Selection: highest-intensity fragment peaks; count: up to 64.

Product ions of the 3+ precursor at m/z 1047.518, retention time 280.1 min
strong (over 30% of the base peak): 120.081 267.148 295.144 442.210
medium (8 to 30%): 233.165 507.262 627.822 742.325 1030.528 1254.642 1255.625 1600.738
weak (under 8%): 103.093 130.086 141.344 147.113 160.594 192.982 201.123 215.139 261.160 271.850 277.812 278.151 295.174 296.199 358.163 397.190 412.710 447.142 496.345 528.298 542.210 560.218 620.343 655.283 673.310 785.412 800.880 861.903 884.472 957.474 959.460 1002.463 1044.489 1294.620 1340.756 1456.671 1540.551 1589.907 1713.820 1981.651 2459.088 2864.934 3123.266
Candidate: FFFISDDELLSILGSSDPLC[Carbamidomethyl]VQEHMIK
Chance of being right: 0.90
Molecular formula: C142H218N32O44S2 | Intensity explained: 70% | Backbone bonds with an ion: 12 of 26 | From protein: Dynein axonemal heavy chain 10 (DNAH10, Q8IVF4) | Organism: Homo sapiens | Precursor neutral mass: 3139.532 Da | Stretches of unproven order: I4-L10, S11-I12, G14-S15, S16-D17, P18-L19, Q22-E23, H24-I26
Annotation: imm F (120.08), b2+ (295.14), a2+ (267.15), b3+ (442.21), y10+ (1254.64), int FI-CO (233.17), y14+ (1600.74), y10++ (627.82), y8+ (1044.49), int FI (261.16), y17++ (957.47), y4+ (528.30), y15+ (1713.82), y1+ (147.11), int DEL (358.16), y14++ (800.88), y12+ (1456.67), y6+ (785.41), y7+ (884.47), int IS (201.12), y1-NH3+ (130.09)

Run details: Sample species: Homo sapiens. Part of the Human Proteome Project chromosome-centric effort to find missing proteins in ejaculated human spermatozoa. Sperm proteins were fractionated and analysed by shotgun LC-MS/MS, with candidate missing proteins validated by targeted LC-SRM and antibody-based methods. Sample details: material: ejaculated spermatozoa. enzyme=trypsin. Tandem mass spectra were obtained by HCD.